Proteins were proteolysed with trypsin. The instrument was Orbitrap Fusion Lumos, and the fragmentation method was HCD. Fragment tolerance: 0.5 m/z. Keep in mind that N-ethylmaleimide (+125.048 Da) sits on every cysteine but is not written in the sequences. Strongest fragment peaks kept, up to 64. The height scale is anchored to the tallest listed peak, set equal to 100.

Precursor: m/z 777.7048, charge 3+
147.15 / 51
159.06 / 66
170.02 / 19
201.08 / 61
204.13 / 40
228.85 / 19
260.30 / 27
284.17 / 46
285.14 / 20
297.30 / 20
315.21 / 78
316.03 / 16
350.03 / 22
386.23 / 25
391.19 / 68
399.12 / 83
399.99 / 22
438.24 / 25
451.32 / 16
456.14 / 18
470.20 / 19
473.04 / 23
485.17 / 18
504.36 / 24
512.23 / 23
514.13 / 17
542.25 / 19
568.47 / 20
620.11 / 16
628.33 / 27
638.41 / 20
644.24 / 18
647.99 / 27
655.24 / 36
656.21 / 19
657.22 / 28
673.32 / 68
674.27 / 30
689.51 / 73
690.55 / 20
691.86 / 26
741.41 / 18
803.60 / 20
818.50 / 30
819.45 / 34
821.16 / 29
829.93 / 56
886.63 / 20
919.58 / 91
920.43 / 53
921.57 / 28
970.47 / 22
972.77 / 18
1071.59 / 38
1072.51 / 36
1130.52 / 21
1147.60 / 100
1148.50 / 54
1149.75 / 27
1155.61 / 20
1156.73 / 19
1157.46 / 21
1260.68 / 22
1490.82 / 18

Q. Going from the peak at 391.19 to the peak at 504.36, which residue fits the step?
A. The gap equals 113.17 and corresponds to leucine or isoleucine (L/I), which has a residue mass of 113.08.

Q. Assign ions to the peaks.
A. {"y1": 147.15, "W immonium": 159.06, "y2": 260.30, "b2": 315.21, "b3": 386.23, "y3": 391.19, "y4": 504.36, "b5-H2O": 542.25, "b6": 673.32, "b6 iso1": 674.27, "y6": 689.51, "y6 iso1": 690.55, "y7": 818.50, "y14^2+": 829.93, "y15^2+": 886.63, "y8": 919.58, "y8 iso1": 920.43, "b10": 1071.59, "y9-NH3": 1130.52, "y9": 1147.60, "y9 iso1": 1148.50, "y10": 1260.68, "y12": 1490.82}

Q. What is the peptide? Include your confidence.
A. WQASSLPADDLCTENAIMLK, probability 99%

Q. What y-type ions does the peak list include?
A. y1, y2, y3, y4, y6, y7, y8, y9, y10, y12, y14 and y15.

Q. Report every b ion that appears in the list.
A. b2, b3, b6 and b10.